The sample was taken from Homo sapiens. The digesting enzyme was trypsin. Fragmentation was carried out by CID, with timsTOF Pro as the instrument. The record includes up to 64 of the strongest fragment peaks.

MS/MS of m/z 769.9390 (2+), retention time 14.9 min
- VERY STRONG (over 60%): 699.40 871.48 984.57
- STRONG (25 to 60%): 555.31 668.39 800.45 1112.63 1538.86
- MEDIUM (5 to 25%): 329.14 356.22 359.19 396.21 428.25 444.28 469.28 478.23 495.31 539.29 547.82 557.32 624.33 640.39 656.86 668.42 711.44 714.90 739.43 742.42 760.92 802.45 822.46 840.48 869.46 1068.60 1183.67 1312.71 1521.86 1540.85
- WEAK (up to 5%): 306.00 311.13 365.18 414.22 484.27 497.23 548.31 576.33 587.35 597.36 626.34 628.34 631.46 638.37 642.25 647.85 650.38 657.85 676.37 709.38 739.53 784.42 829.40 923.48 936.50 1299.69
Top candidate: LLEAQIATGGIIDPK
Match confidence: almost certain
Chemical formula: C69H119N17O22 | Calculated monoisotopic mass: 1537.8716 Da | Mass error: -5.3 ppm | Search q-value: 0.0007 | Protein match: Desmoplakin (DSP, P15924) | Species: Homo sapiens | Observed mass: 1537.863 Da | Residues whose order the peaks leave open: G9-I12, D13-K15
Assigned peaks:
int(EAQ): 329.14
b3: 356.22
y3: 359.19
y10-NH3(2+): 484.27
y11-H2O(2+): 547.82
y11-NH3(2+): 548.31
b5: 555.31
y13-H2O(2+): 647.85
b6-H2O: 650.38
y13(2+): 656.86
b6: 668.39
y7: 699.40
a7: 711.44
b7: 739.43
precursor-H2O(2+): 760.92
y8: 800.45
b8: 840.48
y9: 871.48
b10-H2O: 936.50
y10: 984.57
y11: 1112.63
y12: 1183.67
y13: 1312.71
precursor: 1538.86